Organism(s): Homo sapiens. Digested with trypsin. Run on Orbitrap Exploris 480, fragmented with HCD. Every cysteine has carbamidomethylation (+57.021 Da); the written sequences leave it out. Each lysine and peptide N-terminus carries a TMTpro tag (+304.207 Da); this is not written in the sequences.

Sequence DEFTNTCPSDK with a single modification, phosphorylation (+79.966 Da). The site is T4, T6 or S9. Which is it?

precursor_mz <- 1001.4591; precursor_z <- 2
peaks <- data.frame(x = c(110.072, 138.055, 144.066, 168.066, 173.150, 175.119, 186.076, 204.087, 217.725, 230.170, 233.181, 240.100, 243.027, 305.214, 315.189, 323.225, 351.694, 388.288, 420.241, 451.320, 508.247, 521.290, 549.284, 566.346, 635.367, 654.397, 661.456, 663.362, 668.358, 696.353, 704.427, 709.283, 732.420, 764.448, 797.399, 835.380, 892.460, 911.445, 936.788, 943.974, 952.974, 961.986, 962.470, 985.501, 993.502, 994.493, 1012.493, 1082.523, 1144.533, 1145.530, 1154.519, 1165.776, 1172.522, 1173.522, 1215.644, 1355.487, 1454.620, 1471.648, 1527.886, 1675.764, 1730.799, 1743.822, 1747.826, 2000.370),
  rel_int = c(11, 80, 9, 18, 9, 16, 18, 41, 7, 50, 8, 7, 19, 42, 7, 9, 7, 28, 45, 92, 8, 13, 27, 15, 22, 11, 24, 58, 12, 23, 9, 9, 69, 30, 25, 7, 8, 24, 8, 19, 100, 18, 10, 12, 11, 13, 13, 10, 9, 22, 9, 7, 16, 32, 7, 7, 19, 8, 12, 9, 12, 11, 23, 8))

Site = S9; peptide = DEFTNTCPS(ph)DK. Fits S9, not T6: b6 at 1012.493 and b7 at 1172.522. For b4 at 797.399, b5 at 911.445 and b7 at 1172.522, S9 gives a match and placement on T4 gives none.

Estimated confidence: 99%
Annotation:
mz,ion
451.320,y1
566.346,y2
420.241,b1
549.284,b2
696.353,b3
797.399,b4
911.445,b5
1012.493,b6
1172.522,b7
635.367,y3-H3PO4
732.420,y4-H3PO4
892.460,y5-H3PO4
993.502,y6-H3PO4
1154.519,b7-H2O
521.290,a2
668.358,a3
1144.533,a7
305.214,intact tag